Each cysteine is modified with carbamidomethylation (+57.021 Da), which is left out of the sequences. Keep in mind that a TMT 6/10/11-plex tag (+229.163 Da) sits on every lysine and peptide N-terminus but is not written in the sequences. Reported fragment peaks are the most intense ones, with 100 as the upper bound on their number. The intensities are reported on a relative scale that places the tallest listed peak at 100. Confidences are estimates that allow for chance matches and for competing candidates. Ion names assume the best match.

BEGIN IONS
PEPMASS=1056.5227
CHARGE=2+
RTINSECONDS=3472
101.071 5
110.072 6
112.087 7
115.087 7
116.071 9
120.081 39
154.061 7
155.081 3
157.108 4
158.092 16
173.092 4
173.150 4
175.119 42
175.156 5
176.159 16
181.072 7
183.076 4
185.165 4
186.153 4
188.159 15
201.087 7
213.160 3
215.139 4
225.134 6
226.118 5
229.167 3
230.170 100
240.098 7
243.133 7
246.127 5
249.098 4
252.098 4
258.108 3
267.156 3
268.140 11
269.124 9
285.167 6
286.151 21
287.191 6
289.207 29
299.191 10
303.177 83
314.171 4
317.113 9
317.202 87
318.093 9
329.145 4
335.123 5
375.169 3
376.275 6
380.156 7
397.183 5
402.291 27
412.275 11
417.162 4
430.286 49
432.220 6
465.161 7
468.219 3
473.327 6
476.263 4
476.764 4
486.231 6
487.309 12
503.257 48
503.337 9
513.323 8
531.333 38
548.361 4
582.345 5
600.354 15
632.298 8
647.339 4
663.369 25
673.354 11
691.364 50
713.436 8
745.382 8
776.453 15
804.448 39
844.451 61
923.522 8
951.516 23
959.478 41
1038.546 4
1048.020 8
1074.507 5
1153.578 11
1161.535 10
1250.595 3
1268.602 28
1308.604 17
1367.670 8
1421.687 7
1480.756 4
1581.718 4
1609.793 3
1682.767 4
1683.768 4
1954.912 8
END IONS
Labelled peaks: 175.119 y1 +R | 303.177 y2 +Q | 432.220 y3 +E | 503.257 y4 +A | 632.298 y5 +E | 745.382 y6 +L | 844.451 y7 +V | 959.478 y8 +D | 1074.507 y9 +D | 1161.535 y10 +S | 1308.604 y11 +F | 1421.687 y12 +L | 1581.718 y13 +C | 1682.767 y14 +T | 317.202 b1 +S | 430.286 b2 +L | 531.333 b3 +T | 691.364 b4 +C | 804.448 b5 +L | 951.516 b6 +F | 1038.546 b7 +S | 1153.578 b8 +D | 1268.602 b9 +D | 1367.670 b10 +V | 1480.756 b11 +L | 1609.793 b12 +E | 157.108 y1-H2O | 158.092 y1-NH3 | 285.167 y2-H2O | 286.151 y2-NH3 | 486.231 y4-NH3 | 412.275 b2-H2O | 513.323 b3-H2O | 673.354 b4-H2O | 1250.595 b9-H2O | 289.207 a1 | 402.291 a2 | 503.337 a3 | 663.369 a4 | 776.453 a5 | 923.522 a6 | 1048.020 prec-NH3^2 | 173.092 int(EA-CO) | 183.076 int(EA-H2O) | 185.165 int(VL-CO) | 201.087 int(EA) | 213.160 int(VL) | 215.139 int(LT) | 240.098 int(EQ-H2O) | 243.133 int(LE) | 258.108 int(EQ) | 314.171 int(LEA) | 318.093 int(SDD) | 329.145 int(AEQ) | 375.169 int(LTC) | 417.162 int(SDDV) | 465.161 int(FSDD) | 101.071 imm Q | 112.087 imm R-NH3 | 120.081 imm F | 230.170 whole tag | 1683.768 y14+i
Interpretation: SLTCLFSDDVLEAEQR [very high, 99%]
Elemental formula: C87[13C]4H147N22[15N]O32S
Calculated mass: 2111.0408 Da
Precursor mass error: -4.7 ppm
Intensity explained: 82%
Bond coverage: 15 of 15
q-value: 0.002
Observed mass: 2111.031 Da
Peptide ends: one end was not made by the enzyme
Order not fixed by the main ion series: none

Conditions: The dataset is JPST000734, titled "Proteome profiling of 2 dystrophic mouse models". In terms of species, the sample is from Mus musculus. Conditions of this sample: strain: C57BL/6 background; material: tibialis anterior muscle; health: mixed: healthy and Duchenne muscular dystrophy models; time: 16 weeks of age; multiplexed genotypes: wild type, mdx, mdx52 (3 mice each); fraction: IEF fraction 12. Protein digestion was performed with trypsin. Acquired on Q Exactive with HCD.